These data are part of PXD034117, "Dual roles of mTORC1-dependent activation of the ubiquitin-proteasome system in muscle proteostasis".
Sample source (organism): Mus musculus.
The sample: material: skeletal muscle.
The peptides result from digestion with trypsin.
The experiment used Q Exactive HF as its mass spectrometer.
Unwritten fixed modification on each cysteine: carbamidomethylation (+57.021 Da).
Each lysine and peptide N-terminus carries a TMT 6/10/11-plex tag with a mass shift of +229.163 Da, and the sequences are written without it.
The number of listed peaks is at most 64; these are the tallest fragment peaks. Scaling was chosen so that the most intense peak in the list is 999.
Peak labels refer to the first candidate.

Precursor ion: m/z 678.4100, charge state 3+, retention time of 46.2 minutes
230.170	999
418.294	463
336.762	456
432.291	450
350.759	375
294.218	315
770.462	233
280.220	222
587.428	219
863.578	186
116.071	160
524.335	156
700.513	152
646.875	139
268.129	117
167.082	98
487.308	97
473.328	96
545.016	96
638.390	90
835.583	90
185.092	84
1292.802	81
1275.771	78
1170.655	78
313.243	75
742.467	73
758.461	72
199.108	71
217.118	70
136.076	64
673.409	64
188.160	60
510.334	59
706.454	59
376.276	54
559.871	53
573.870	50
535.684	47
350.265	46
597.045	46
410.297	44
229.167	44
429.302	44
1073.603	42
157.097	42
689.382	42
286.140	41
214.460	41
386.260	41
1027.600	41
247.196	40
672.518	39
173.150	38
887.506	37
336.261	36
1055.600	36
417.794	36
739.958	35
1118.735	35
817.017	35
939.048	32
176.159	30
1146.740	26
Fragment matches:
  116.071 y1
  136.076 imm Y
  199.108 y2-18
  217.118 y2
  230.170 whole tag
  286.140 y3-18
  294.218 b1(2+)
  350.759 b2(2+)
  432.291 b3(2+)
  524.335 b5(2+)
  573.870 b6(2+)
  587.428 b1
  638.390 b7(2+)
  672.518 a2
  673.409 int(SVEK)
  700.513 b2
  758.461 y5
  770.462 int(PSVEK)
  817.017 b8(2+)
  835.583 a3
  863.578 b3
  887.506 y6
  1055.600 y8-18
  1073.603 y8
  1118.735 a6
  1146.740 b6
  1170.655 y9
  1275.771 b7
Rank 1: KLYPSVEKPSTP (confidence 90%)
Modifications: only the fixed ones | Calculated monoisotopic mass: 2032.2177 Da | Precursor error: -4.7 ppm | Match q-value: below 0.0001 | Protein: Mitochondrial fission process protein 1 (Mtfp1, Q9CRB8) | Taxon: Mus musculus